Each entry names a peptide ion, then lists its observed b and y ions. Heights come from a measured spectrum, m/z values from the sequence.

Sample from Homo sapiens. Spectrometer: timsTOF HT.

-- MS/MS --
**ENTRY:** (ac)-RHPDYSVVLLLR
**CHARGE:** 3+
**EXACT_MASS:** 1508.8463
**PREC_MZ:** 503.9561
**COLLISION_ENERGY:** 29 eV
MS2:
336.178 : 1000 = b2
401.287 : 562 = y3
514.371 : 674 = y4
548.258 : 629 = b4
613.440 : 438 = y5
711.321 : 540 = b5
712.508 : 596 = y6
798.353 : 449 = b6
799.540 : 753 = y7
897.421 : 528 = b7
962.603 : 438 = y8
1174.683 : 652 = y10

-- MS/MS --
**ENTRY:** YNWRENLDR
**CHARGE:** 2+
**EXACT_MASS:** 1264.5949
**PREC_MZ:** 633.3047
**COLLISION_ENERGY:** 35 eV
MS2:
278.114 : 802 = b2
290.146 : 709 = y2
464.193 : 500 = b3
517.273 : 651 = y4
620.294 : 744 = b4
646.315 : 512 = y5
749.337 : 768 = b5
802.417 : 395 = y6
863.379 : 628 = b6
976.464 : 477 = b7
1091.490 : 1000 = b8

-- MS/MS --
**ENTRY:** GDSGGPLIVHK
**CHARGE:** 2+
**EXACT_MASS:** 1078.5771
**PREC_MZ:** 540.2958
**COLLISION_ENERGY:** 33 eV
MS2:
284.172 : 453 = y2
317.109 : 181 = b4
374.131 : 158 = b5
383.240 : 547 = y3
471.183 : 156 = b6
496.324 : 167 = y4
584.267 : 208 = b7
609.408 : 311 = y5
697.352 : 100 = b8
706.461 : 1000 = y6
763.482 : 172 = y7
796.420 : 208 = b9
820.504 : 547 = y8
907.536 : 395 = y9
933.479 : 208 = b10

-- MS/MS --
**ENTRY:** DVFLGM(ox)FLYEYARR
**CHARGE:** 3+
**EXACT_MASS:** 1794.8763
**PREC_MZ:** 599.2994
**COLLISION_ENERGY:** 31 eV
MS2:
215.103 : 146 = b2
283.164 : 69 = y4++
331.220 : 88 = y2
362.171 : 196 = b3
402.257 : 34 = y3
429.217 : 90 = y6++
475.255 : 54 = b4
485.759 : 113 = y7++
532.277 : 34 = b5
559.293 : 109 = y8++
565.320 : 63 = y4
632.811 : 128 = y9++
661.322 : 1000 = y10++
694.363 : 83 = y5
717.864 : 750 = y11++
791.398 : 316 = y12++
826.380 : 29 = b7
840.932 : 51 = y13++
857.426 : 189 = y6
970.510 : 106 = y7
1117.579 : 60 = y8
1264.614 : 40 = y9
1321.636 : 60 = y10
1434.720 : 29 = y11

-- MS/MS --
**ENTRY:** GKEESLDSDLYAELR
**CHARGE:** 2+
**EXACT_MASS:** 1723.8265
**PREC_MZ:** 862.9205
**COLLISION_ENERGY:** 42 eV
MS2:
417.246 : 570 = y3
444.209 : 598 = b4
488.283 : 720 = y4
531.241 : 720 = b5
644.325 : 393 = b6
651.346 : 589 = y5
759.352 : 234 = b7
764.430 : 1000 = y6
846.384 : 486 = b8
966.489 : 355 = y8
1081.516 : 234 = y9
1194.600 : 561 = y10
1281.632 : 365 = y11
1410.675 : 505 = y12
1539.717 : 448 = y13

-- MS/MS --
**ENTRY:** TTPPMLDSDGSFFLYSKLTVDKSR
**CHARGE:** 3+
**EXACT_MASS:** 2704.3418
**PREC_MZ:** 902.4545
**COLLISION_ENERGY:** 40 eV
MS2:
390.246 : 388 = y3
473.788 : 1000 = y8++
505.273 : 543 = y4
517.304 : 664 = y9++
528.249 : 474 = b5
598.835 : 500 = y10++
604.341 : 396 = y5
705.389 : 526 = y6
728.912 : 526 = y12++
802.446 : 491 = y13++
818.473 : 776 = y7
975.502 : 793 = y17++
1033.600 : 509 = y9
1089.557 : 793 = y19++
1155.078 : 431 = y20++
1196.663 : 233 = y10
1203.604 : 561 = y21++
1252.130 : 561 = y22++
1309.747 : 491 = y11

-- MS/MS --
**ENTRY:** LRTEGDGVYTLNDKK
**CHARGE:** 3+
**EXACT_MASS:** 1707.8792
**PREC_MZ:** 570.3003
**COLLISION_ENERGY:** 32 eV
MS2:
270.192 : 24 = b2
275.208 : 104 = y2
309.184 : 29 = y5++
336.669 : 29 = b6++
359.708 : 36 = y6++
365.180 : 74 = b7++
371.240 : 24 = b3
390.235 : 90 = y3
414.714 : 32 = b8++
441.240 : 61 = y7++
490.774 : 36 = y8++
496.246 : 25 = b9++
500.283 : 73 = b4
504.278 : 217 = y4
519.285 : 17 = y9++
546.770 : 46 = b10++
557.304 : 68 = b5
603.312 : 10 = b11++
605.309 : 17 = y11++
617.362 : 310 = y5
660.333 : 22 = b12++
669.830 : 37 = y12++
672.331 : 291 = b6
717.847 : 18 = b13++
718.409 : 524 = y6
720.354 : 13 = y13++
729.353 : 1000 = b7
781.894 : 44 = b14++
798.405 : 14 = y14++
828.421 : 684 = b8
881.473 : 496 = y7
980.541 : 39 = y8
991.484 : 60 = b9
1037.563 : 34 = y9
1092.532 : 33 = b10
1152.589 : 16 = y10
1205.616 : 17 = b11
1209.611 : 11 = y11
1319.659 : 16 = b12
1434.686 : 13 = b13
1439.701 : 12 = y13